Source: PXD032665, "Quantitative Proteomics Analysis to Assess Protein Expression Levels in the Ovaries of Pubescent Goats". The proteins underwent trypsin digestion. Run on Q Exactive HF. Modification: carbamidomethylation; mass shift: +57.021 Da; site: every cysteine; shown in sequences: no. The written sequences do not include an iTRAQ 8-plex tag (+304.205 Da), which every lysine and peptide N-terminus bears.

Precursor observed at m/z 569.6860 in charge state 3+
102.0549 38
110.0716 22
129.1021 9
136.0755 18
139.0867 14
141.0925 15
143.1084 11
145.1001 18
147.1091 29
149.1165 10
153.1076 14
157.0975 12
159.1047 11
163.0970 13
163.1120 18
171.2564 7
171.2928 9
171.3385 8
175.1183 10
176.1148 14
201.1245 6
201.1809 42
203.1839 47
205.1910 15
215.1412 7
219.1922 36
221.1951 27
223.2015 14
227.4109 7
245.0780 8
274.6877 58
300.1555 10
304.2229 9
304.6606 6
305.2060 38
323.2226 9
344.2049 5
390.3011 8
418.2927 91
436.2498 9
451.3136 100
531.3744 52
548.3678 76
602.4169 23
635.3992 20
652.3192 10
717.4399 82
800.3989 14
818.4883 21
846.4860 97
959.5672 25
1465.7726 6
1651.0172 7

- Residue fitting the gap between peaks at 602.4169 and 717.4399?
  The two peaks differ by 115.0230; this matches aspartate (D), residue mass 115.0269.

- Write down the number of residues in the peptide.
  The peptide is 10 residues long.

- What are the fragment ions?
  451.3136: y1
846.4860: b5
418.2927: b1
717.4399: b4
548.3678: y2
274.6877: y2²⁺
531.3744: b2
102.0549: imm. E
959.5672: b6
602.4169: b3
818.4883: a5
635.3992: y3
300.1555: int(LAD)
390.3011: a1

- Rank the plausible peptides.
    LLADELISPK [0.99]